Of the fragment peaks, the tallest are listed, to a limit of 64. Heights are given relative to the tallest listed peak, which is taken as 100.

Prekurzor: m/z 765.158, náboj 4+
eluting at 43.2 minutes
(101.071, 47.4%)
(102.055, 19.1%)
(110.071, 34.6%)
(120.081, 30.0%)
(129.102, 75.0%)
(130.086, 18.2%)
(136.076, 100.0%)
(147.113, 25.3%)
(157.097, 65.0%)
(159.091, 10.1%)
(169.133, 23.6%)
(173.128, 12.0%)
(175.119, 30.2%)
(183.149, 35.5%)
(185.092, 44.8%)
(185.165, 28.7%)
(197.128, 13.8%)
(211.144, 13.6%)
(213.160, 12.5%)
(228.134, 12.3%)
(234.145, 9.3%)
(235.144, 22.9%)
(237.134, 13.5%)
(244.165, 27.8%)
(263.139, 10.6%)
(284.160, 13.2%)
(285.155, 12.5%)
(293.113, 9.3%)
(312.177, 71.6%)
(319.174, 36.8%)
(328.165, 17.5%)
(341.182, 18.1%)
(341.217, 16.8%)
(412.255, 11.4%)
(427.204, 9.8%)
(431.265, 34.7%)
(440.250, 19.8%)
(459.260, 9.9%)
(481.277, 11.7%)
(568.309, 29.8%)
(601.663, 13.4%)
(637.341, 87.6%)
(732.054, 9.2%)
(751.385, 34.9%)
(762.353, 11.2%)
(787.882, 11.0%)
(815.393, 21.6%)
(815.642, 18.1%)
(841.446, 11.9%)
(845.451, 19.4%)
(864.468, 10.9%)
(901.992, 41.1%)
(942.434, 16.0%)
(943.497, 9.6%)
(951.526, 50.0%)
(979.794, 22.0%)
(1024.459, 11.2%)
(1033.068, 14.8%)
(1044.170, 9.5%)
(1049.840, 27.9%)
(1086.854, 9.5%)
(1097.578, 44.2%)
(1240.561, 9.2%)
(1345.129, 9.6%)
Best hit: VLQIEK(cam)EGAIHREELVYELNPLDHR (0.25) / VLQIEKEGAIH(cam)REELVYELNPLDHR (0.05)
These differ only in where the modification sits.
Neutral mass: 3056.603 Da
Annotation (top candidate): 101.071 = imm. Q | 102.055 = imm. E | 110.071 = imm. H | 136.076 = imm. Y | 175.119 = y1+ | 183.149 = internal-PL-CO | 185.165 = a2+ | 211.144 = internal-PL | 213.160 = b2+ | 228.134 = internal-LN | 235.144 = internal-VY-CO | 263.139 = internal-VY | 293.113 = internal-YE | 312.177 = y2+ | 319.174 = y5++ | 341.217 = b3+ | 427.204 = y3+ | 440.250 = b7-H2O++ | 601.663 = b15+++ | 637.341 = y5+ | 732.054 = b18+++ | 751.385 = y6+ | 845.451 = b14++ | 864.468 = y7+ | 901.992 = b15++ | 951.526 = b16++ | 1097.578 = b18++

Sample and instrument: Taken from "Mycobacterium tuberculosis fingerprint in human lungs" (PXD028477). The study's record names Homo sapiens and Mycobacterium tuberculosis H37Rv. Experimental condition: material: exhaled breath condensate; extract: total protein, trypsin digest. Enzyme used for proteolysis: trypsin. Analysis was carried out on Q Exactive HF-X.